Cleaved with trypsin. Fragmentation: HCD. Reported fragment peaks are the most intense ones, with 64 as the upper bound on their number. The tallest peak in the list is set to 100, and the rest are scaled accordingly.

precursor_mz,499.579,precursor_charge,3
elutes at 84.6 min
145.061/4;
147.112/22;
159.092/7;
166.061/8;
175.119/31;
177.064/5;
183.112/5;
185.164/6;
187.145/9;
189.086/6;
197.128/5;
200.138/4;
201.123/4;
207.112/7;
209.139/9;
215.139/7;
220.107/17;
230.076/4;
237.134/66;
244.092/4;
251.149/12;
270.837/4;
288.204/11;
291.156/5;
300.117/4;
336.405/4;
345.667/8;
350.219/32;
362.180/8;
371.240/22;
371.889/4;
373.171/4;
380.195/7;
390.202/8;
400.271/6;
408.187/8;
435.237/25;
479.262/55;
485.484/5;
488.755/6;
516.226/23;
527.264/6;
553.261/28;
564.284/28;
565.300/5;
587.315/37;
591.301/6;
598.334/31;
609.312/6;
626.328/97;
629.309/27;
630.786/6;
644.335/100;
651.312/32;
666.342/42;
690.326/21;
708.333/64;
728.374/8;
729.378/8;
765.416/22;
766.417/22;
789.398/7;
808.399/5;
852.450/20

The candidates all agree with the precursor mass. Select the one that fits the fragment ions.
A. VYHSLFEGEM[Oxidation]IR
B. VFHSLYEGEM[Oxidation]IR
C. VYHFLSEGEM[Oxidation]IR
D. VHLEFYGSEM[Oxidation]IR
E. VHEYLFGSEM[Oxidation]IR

D, that is, VHLEFYGSEM[Oxidation]IR.

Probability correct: 99%
Ion assignments:
- int(GS), 145.06
- y1+, 175.12
- a2+, 209.14
- b2+, 237.13
- int(HL), 251.15
- y2+, 288.20
- y6-H2O++, 345.67
- b3+, 350.22
- int(HLE-H2O), 362.18
- y3-CH4SO+, 371.24
- int(HLE), 380.20
- int(LEF), 390.20
- y3+, 435.24
- b4+, 479.26
- int(HLEF), 527.26
- y4+, 564.28
- y5-CH4SO+, 587.32
- a5+, 598.33
- b5+, 626.33
- y6-CH4SO+, 644.34
- y5+, 651.31
- y6-H2O+, 690.33
- y6+, 708.33
- b6+, 789.40
Another precursor seems to contribute: FSVIDQYK (2+, m/z 500.26): y1+ 147.11, y4+ 553.26, y5+ 666.34, y6+ 765.42, y7+ 852.45